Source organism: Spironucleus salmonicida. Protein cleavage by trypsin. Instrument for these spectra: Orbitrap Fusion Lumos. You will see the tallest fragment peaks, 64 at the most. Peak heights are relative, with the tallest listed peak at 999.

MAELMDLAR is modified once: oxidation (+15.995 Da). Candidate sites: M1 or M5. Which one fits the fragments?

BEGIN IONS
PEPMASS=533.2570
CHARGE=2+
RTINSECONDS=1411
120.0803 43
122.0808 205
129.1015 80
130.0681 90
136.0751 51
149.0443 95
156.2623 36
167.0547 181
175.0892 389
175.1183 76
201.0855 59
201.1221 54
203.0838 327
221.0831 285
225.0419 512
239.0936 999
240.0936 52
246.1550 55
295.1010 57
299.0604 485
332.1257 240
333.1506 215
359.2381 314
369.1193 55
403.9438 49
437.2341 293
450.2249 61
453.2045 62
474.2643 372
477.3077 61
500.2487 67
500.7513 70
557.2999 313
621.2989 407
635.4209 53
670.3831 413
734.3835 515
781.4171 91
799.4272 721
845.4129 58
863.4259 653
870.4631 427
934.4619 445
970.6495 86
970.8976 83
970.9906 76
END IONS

The modification lies on M5, hence MAELM[Oxidation]DLAR. The ion evidence from y6 at 734.3835, y7 at 863.4259 and y8 at 934.4619 matches a modified M5 and not a modification on M1.

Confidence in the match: very strong
Peak assignments: 175.09 a2, 175.12 y1, 203.08 b2, 246.16 y2, 332.13 b3, 359.24 y3, 474.26 y4, 557.30 y5-CH4SO, 621.30 y5, 670.38 y6-CH4SO, 734.38 y6, 799.43 y7-CH4SO, 845.41 y7-H2O, 863.43 y7, 870.46 y8-CH4SO, 934.46 y8